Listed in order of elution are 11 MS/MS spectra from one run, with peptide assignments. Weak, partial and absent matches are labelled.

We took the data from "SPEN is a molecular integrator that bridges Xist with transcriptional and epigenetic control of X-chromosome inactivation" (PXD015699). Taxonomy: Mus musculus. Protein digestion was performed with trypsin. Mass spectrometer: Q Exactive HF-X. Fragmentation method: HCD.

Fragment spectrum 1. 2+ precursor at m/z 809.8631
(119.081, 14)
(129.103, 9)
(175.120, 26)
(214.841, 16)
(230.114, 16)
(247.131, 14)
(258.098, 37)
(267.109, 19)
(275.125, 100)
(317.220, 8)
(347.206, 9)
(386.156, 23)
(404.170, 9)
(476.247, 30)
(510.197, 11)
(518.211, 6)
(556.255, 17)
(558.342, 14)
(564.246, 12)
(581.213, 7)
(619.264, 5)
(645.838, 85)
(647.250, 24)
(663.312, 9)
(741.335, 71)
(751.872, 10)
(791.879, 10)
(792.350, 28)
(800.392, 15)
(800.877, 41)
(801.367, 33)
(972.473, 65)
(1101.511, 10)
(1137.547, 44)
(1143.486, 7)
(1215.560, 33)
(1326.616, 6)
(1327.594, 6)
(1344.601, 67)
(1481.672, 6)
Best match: HHENEPANVDEATR
Confidence: almost certain
Chemical formula: C65H99N23O26
Monoisotopic mass: 1617.7132 Da
Bonds covered: 8 of 13
Protein's organism: Mus musculus
Residues the ladder does not order: P6-D10, A12-T13
Labelled peaks: 175.12 = y1 +R | 347.21 = y3 +AT | 476.25 = y4 +E | 972.47 = y9 | 1101.51 = y10 +E | 1215.56 = y11 +N | 1344.60 = y12 +E | 1481.67 = y13 +H | 741.34 = y13^2 | 275.13 = b2 +HH | 404.17 = b3 +E | 518.21 = b4 +N | 647.25 = b5 +E | 1143.49 = b10 | 1327.59 = y12-NH3 | 386.16 = b3-H2O | 247.13 = a2 | 267.11 = internal HE | 510.20 = internal HENE

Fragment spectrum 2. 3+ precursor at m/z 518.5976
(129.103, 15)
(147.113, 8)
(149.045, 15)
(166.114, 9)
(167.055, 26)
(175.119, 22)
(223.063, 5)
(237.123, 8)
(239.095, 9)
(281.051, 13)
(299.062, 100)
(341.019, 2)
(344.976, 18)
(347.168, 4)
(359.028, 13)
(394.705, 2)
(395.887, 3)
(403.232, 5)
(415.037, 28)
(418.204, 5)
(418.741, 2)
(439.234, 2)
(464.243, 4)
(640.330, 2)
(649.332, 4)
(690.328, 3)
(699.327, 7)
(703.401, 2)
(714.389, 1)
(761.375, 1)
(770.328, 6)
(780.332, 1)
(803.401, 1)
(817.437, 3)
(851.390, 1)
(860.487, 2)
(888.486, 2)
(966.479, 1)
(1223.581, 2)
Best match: (pyro)-QQEQLRAEQERR
Confidence: highly likely
Chemical formula: C62H104N24O23
Monoisotopic mass: 1552.7706 Da
Bonds covered: 5 of 11
Protein's organism: Mus musculus
Residues the ladder does not order: Q1-E3, Q4-R6, A7-E8, Q9-E10
Labelled peaks: 175.12 = y1 +R | 166.11 = y2^2 +R | 394.71 = y6^2 | 395.89 = y9^3 +QLR | 966.48 = b8 | 1223.58 = b10 +QE | 690.33 = b11^2 +R | 464.24 = y7-NH3^2 | 649.33 = y10-NH3^2

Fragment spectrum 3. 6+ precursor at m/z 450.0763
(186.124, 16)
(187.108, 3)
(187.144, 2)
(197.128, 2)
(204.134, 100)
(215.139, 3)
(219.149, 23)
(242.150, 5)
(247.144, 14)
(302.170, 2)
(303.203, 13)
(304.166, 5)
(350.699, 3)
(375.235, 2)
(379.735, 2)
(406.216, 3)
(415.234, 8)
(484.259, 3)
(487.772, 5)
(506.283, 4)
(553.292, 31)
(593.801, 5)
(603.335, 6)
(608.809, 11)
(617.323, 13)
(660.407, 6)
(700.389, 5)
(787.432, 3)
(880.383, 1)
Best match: AEEQGAPRPLHPPPPPPVQPPPHPR
Confidence: about even
Labelled peaks: 506.28 = y4 | 603.34 = y5 +P | 302.17 = y5^2 | 700.39 = y6 +P | 350.70 = y6^2 | 593.80 = b11^2 | 406.22 = y7-NH3^2

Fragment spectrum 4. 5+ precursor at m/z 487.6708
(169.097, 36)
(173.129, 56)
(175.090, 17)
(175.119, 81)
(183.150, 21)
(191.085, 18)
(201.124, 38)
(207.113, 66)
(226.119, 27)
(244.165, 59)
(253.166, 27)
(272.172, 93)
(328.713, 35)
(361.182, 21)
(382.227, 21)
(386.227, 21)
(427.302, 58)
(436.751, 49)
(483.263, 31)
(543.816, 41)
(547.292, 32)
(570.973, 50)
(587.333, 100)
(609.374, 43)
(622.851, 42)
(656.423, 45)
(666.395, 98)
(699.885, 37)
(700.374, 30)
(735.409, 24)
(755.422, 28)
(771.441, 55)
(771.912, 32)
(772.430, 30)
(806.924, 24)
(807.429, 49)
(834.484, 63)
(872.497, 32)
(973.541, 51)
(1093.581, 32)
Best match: IRPLEGPAMAGPASITTDGAKKPR
Confidence: almost certain
Chemical formula: C105H180N32O32S
Monoisotopic mass: 2433.3162 Da
Bonds covered: 16 of 23
Protein's organism: Mus musculus
Residues the ladder does not order: I1-E5, G19-K22
Labelled peaks: 175.12 = y1 +R | 272.17 = y2 +P | 656.42 = y6 | 328.71 = y6^2 | 771.44 = y7 +D | 386.23 = y7^2 | 872.50 = y8 +T | 436.75 = y8^2 | 973.54 = y9 +T | 543.82 = y10^2 +I | 587.33 = y11^2 +S | 622.85 = y12^2 +A | 699.89 = y14^2 +GP | 735.41 = y15^2 +A | 609.37 = b5 | 666.40 = b6 +G | 382.23 = b7^2 +P | 834.48 = b8 +A | 483.26 = b9^2 +M | 1093.58 = b11 +AG | 547.29 = b11^2 | 253.17 = b2-NH3 | 169.10 = internal PA | 173.13 = internal SI-CO | 201.12 = internal SI | 226.12 = internal GPA

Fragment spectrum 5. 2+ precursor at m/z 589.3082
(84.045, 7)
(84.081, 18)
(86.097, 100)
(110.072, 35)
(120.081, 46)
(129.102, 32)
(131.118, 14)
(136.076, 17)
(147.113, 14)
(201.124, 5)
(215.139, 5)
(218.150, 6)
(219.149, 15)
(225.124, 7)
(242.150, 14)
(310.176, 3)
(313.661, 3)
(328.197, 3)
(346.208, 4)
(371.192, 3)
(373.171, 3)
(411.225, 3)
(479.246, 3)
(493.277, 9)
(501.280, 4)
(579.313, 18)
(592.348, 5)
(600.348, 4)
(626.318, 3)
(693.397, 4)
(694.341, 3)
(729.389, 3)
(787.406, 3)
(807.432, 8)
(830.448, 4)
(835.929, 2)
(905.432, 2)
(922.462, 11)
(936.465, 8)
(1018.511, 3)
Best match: LQELDPATYK
Confidence: almost certain
Chemical formula: C53H84N12O18
Monoisotopic mass: 1176.6027 Da
Bonds covered: 7 of 9
Protein's organism: Mus musculus
Residues the ladder does not order: L1-Q2, P6-A7
Labelled peaks: 147.11 = y1 +K | 310.18 = y2 +Y | 411.23 = y3 +T | 579.31 = y5 +PA | 694.34 = y6 +D | 807.43 = y7 +L | 936.47 = y8 +E | 242.15 = b2 +LQ | 371.19 = b3 +E | 129.10 = y1-H2O | 225.12 = b2-NH3 | 84.05 = imm E-H2O | 84.08 = imm K-NH3 | 86.10 = imm L/I | 136.08 = imm Y
Probably mixed in: SGIDNTVFQAK (2+), giving 218.15 = y2 | 346.21 = y3 | 373.17 = b4 | 493.28 = y4 | 592.35 = y5 | 693.40 = y6 | 922.46 = y8

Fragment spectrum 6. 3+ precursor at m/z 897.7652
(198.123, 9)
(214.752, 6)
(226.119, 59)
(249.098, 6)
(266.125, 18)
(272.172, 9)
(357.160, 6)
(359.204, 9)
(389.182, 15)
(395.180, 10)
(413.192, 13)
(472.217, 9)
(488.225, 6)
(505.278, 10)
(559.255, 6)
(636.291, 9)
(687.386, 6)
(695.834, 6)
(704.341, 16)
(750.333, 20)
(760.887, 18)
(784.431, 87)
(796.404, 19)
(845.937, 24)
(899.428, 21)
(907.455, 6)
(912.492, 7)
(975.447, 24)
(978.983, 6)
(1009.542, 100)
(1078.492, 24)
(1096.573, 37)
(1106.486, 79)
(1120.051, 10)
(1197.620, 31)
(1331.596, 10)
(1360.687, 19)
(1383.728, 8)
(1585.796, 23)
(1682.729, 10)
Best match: GYMQRNPQMPQYTSPQPGSALSPR
Confidence: almost certain
Chemical formula: C115H179N35O36S2
Monoisotopic mass: 2690.2693 Da
Bonds covered: 12 of 23
Protein's organism: Mus musculus
Residues the ladder does not order: G1-R5, P7-Q8, P10-Q11, P17-L21, P23-R24
Labelled peaks: 272.17 = y2 +PR | 359.20 = y3 +S | 784.43 = y8 | 912.49 = y9 +Q | 1009.54 = y10 +P | 505.28 = y10^2 | 1096.57 = y11 +S | 1197.62 = y12 +T | 1360.69 = y13 +Y | 1585.80 = y15 +PQ | 636.29 = b5 | 750.33 = b6 +N | 975.45 = b8 +PQ | 488.23 = b8^2 | 1106.49 = b9 +M | 1331.60 = b11 +PQ | 1682.73 = b14 +YTS | 1078.49 = a9 | 198.12 = internal PQ-CO | 226.12 = internal PQ | 357.16 = internal PQM | 389.18 = internal PQY

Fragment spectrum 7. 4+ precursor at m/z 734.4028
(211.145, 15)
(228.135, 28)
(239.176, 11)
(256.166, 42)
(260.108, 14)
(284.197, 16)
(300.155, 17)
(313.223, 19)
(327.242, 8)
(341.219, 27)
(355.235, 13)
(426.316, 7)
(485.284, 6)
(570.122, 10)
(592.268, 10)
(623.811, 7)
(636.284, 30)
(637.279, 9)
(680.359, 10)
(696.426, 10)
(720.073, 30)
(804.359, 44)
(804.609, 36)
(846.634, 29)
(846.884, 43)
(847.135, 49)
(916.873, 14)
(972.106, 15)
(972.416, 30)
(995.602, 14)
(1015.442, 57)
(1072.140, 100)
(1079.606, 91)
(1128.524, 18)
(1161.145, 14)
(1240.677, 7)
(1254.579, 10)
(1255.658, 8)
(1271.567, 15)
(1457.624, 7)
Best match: AALVAGMYPNLVHVDRENVILTGPKEK
Confidence: about even
Labelled peaks: 1079.61 = y19^2 | 720.07 = y19^3 | 1161.15 = y20^2 +Y | 256.17 = b3 +AAL | 355.24 = b4 +V | 327.24 = a4 | 228.14 = internal VAG | 260.11 = internal AGM | 284.20 = internal ALV | 341.22 = internal LVAG

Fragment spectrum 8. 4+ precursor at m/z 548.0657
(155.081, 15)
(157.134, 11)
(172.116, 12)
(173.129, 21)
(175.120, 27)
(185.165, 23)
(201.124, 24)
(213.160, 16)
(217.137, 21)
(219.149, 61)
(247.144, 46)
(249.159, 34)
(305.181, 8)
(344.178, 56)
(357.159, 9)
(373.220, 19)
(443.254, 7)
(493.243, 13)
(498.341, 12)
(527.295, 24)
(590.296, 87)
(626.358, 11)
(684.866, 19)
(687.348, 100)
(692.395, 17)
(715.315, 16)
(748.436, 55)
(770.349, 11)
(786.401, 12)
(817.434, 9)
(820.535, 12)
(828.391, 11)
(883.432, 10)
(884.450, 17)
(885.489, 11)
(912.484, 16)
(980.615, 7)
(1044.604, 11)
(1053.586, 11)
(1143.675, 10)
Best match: FVVKKPELVVSYLPPGMASK
Confidence: highly likely
Chemical formula: C104H169N23O26S
Monoisotopic mass: 2188.2330 Da
Bonds covered: 5 of 19
Protein's organism: Mus musculus
Residues the ladder does not order: F1-V2, V3-L13, G16-M17, A18-K20
Labelled peaks: 305.18 = y3 +ASK | 493.24 = y5 +GM | 590.30 = y6 +P | 687.35 = y7 +P | 344.18 = y7^2 | 247.14 = b2 +FV | 219.15 = a2 | 155.08 = internal PG | 185.17 = internal LV-CO | 213.16 = internal LV | 357.16 = internal PGMA

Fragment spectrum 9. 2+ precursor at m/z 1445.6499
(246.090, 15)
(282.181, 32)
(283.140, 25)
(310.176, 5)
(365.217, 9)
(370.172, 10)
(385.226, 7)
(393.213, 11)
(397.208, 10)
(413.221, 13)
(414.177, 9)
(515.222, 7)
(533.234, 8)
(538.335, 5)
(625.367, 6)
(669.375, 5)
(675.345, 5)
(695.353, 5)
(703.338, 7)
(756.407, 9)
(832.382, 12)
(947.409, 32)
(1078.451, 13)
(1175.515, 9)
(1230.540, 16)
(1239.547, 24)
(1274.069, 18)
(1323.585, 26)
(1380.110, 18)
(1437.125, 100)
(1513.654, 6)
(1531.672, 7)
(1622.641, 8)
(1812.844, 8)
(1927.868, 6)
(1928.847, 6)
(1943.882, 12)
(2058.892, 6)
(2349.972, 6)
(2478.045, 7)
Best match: KWWMEADEPWQTLACCMEVAHAVR
Confidence: about even
Labelled peaks: 1943.88 = y17 | 2058.89 = y18 +D | 832.38 = b6 | 947.41 = b7 +D | 1437.13 = p-NH3^2

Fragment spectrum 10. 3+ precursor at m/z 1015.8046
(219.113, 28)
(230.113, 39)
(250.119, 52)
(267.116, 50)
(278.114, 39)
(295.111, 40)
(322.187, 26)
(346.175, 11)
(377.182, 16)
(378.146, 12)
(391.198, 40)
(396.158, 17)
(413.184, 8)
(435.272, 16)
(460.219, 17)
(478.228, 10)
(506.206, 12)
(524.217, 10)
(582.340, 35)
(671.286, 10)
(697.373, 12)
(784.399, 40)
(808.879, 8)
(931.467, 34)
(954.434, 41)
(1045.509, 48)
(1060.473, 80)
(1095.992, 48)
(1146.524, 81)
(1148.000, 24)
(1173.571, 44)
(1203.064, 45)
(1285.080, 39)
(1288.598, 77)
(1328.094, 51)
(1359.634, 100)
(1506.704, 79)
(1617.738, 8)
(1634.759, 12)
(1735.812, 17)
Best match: NYLSYLTAPDYSAFETDIMRNEFER
Confidence: highly likely
Chemical formula: C136H197N33O45S
Monoisotopic mass: 3044.3862 Da
Bonds covered: 8 of 24
Protein's organism: Mus musculus
Residues the ladder does not order: N1-Y2, P9-D10, Y11-R25
Labelled peaks: 954.43 = y15^2 | 1060.47 = y17^2 +PD | 1095.99 = y18^2 +A | 1146.52 = y19^2 +T | 1203.06 = y20^2 +L | 1328.09 = y22^2 +SY | 278.11 = b2 +NY | 391.20 = b3 +L | 478.23 = b4 +S | 460.22 = b4-H2O | 250.12 = a2
Probably mixed in: YMTQFADQNFSDFLFR (2+), giving 295.11 = b2 | 322.19 = y2 | 396.16 = b3 | 435.27 = y3 | 524.22 = b4 | 582.34 = y4 | 671.29 = b5 | 784.40 = y6 | 931.47 = y7 | 1045.51 = y8 | 1173.57 = y9 | 1288.60 = y10 | 1359.63 = y11 | 1506.70 = y12 | 1634.76 = y13 | 1735.81 = y14

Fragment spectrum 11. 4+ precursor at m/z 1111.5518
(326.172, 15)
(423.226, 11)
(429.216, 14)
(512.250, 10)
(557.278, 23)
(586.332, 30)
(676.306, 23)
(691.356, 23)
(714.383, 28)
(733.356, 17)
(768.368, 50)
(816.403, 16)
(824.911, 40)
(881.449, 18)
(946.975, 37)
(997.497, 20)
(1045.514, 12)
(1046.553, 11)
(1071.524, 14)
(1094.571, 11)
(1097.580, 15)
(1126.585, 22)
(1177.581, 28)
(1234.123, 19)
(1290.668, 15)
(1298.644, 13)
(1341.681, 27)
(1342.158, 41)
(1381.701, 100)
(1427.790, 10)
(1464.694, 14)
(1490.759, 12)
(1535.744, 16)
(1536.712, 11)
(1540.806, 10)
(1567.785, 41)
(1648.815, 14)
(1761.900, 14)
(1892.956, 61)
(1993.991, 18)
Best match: SPIMQGNTEQHQLALISQLCGSITPEVWPNVDKYELFEK
Confidence: highly likely
Chemical formula: C198H308N50O62S2
Monoisotopic mass: 4442.1927 Da
Bonds covered: 15 of 38
Protein's organism: Mus musculus
Residues the ladder does not order: S1-M4, G6-Q12, S17-Q18, C20-I23, P25-V27, P29-V31, D32-L36, F37-K39
Labelled peaks: 423.23 = y3 +FEK | 1071.52 = y8 | 1381.70 = y11 +PNV | 691.36 = y11^2 | 1567.79 = y12 +W | 1892.96 = y15 +PEV | 946.98 = y15^2 | 1993.99 = y16 +T | 997.50 = y16^2 | 1177.58 = y20^2 | 1234.12 = y21^2 +L | 1341.68 = y23^2 +SQ | 429.22 = b4 | 557.28 = b5 +Q | 676.31 = b12^2 | 1464.69 = b13 +L | 1535.74 = b14 +A | 768.37 = b14^2 | 1648.82 = b15 +L | 824.91 = b15^2 | 1761.90 = b16 +I | 881.45 = b16^2 | 1045.51 = y17-NH3^2 | 816.40 = b15-NH3^2 | 326.17 = internal PEV | 512.25 = internal PEVW